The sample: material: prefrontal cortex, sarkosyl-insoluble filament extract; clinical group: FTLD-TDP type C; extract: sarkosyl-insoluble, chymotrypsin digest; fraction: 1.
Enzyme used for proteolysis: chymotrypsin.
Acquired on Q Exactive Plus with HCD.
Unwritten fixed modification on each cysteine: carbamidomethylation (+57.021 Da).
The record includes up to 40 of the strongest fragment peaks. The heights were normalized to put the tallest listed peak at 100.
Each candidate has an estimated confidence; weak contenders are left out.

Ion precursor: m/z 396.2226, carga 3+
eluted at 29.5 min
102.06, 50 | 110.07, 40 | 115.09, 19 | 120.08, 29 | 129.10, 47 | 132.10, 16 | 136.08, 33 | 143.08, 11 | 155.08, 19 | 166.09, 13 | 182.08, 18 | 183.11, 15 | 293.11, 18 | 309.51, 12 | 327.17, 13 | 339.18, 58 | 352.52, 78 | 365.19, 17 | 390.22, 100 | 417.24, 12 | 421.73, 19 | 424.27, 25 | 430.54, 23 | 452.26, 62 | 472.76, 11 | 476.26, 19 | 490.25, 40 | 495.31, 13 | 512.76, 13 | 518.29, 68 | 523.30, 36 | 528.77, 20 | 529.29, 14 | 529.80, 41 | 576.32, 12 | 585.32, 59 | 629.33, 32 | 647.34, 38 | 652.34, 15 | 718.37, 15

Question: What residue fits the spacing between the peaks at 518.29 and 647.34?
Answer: Gap 129.05: glutamate (E), residue mass 129.04.

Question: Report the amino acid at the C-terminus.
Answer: Leucine or isoleucine (L/I)

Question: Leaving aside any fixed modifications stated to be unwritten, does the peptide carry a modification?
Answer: The answer is no.

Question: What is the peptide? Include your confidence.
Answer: QARLAETREL (confidence 99%)

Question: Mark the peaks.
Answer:
* 102.06 = Imm-E
* 132.10 = y1
* 339.18 = b3-NH3
* 390.22 = p-H2O+++
* 417.24 = y3
* 452.26 = b4-NH3
* 518.29 = y4
* 523.30 = b5-NH3
* 529.80 = y9++
* 629.33 = y5-H2O
* 647.34 = y5
* 652.34 = b6-NH3
* 718.37 = y6